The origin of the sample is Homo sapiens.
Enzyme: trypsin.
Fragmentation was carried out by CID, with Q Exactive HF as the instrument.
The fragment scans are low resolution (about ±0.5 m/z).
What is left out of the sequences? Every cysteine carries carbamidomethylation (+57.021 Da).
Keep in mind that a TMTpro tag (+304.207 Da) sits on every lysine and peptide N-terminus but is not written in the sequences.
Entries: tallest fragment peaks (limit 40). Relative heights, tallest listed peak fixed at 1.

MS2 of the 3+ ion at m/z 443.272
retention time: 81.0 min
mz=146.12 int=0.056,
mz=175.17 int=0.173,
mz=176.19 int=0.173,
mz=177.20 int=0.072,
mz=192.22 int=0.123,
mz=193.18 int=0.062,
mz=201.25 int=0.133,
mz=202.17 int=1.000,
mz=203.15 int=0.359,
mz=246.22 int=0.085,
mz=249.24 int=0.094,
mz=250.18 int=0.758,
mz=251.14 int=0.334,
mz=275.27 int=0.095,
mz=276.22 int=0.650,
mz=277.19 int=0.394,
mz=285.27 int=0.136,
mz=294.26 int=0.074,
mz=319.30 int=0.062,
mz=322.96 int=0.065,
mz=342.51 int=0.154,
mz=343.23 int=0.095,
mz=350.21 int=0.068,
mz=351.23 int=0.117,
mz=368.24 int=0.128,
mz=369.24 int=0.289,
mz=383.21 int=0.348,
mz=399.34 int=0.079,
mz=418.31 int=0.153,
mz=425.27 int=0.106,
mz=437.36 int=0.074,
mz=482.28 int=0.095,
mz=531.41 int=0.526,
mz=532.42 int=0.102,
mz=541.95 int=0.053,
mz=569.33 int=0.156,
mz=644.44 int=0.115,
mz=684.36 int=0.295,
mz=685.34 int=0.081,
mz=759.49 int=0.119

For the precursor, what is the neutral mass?
Neutral mass: 1326.794 Da; formula: (m/z − 1.00728) × 3.

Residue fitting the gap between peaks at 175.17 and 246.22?
Difference 71.05, in line with alanine (A) (residue mass 71.04).

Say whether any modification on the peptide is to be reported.
No, none.

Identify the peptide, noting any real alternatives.
LLIDSVHAR - near certain

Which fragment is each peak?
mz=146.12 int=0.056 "none",
mz=175.17 int=0.173 "y1",
mz=176.19 int=0.173 "none",
mz=177.20 int=0.072 "none",
mz=192.22 int=0.123 "y3(2+)",
mz=193.18 int=0.062 "none",
mz=201.25 int=0.133 "none",
mz=202.17 int=1.000 "none",
mz=203.15 int=0.359 "none",
mz=246.22 int=0.085 "y2",
mz=249.24 int=0.094 "none",
mz=250.18 int=0.758 "none",
mz=251.14 int=0.334 "none",
mz=275.27 int=0.095 "none",
mz=276.22 int=0.650 "y5-18(2+)",
mz=277.19 int=0.394 "none",
mz=285.27 int=0.136 "y5(2+)",
mz=294.26 int=0.074 "none",
mz=319.30 int=0.062 "none",
mz=322.96 int=0.065 "none",
mz=342.51 int=0.154 "none",
mz=343.23 int=0.095 "none",
mz=350.21 int=0.068 "none",
mz=351.23 int=0.117 "none",
mz=368.24 int=0.128 "none",
mz=369.24 int=0.289 "none",
mz=383.21 int=0.348 "y3",
mz=399.34 int=0.079 "y7(2+)",
mz=418.31 int=0.153 "b1",
mz=425.27 int=0.106 "none",
mz=437.36 int=0.074 "parent-18(3+)",
mz=482.28 int=0.095 "y4",
mz=531.41 int=0.526 "b2",
mz=532.42 int=0.102 "b2 iso1",
mz=541.95 int=0.053 "b7(2+)",
mz=569.33 int=0.156 "y5",
mz=644.44 int=0.115 "b3",
mz=684.36 int=0.295 "y6",
mz=685.34 int=0.081 "y6 iso1",
mz=759.49 int=0.119 "b4"

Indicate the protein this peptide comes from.
Mediator of RNA polymerase II transcription subunit 14 (MED14, O60244), residues 400 to 408.

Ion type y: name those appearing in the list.
y1, y2, y3, y4, y5, y6 and y7.

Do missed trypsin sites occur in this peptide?
None.